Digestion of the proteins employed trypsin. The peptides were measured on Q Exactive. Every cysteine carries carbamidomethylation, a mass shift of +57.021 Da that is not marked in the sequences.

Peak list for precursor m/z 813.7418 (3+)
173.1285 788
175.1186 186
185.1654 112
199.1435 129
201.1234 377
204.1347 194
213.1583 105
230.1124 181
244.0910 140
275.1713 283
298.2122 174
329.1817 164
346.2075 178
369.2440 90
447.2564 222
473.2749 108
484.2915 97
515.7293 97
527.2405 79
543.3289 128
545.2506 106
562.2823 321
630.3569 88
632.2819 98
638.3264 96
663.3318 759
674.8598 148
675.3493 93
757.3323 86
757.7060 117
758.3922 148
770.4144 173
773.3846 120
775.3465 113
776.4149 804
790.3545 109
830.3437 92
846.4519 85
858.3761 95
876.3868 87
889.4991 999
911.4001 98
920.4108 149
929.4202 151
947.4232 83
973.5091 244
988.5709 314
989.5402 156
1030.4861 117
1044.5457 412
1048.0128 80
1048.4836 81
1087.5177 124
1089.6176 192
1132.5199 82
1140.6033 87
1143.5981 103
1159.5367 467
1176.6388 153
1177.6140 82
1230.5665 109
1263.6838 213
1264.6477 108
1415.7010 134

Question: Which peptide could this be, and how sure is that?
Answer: TVQDTTETATQSSTVILTDTAAGK - very high

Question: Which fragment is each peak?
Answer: 173.1285 is a2, 185.1654 is internal VI-CO, 201.1234 is b2, 204.1347 is y2, 213.1583 is internal VI, 230.1124 is internal TQ, 244.0910 is internal QD, 275.1713 is y3, 329.1817 is b3, 346.2075 is y4, 447.2564 is y5, 527.2405 is b5-H2O, 545.2506 is b5, 562.2823 is y6, 663.3318 is y7, 757.3323 is b7-H2O, 775.3465 is b7, 776.4149 is y8, 858.3761 is b8-H2O, 876.3868 is b8, 889.4991 is y9, 929.4202 is b9-H2O, 947.4232 is b9, 988.5709 is y10, 1048.4836 is b10, 1089.6176 is y11, 1176.6388 is y12, 1263.6838 is y13

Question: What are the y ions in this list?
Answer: y2, y3, y4, y5, y6, y7, y8, y9, y10, y11, y12 and y13.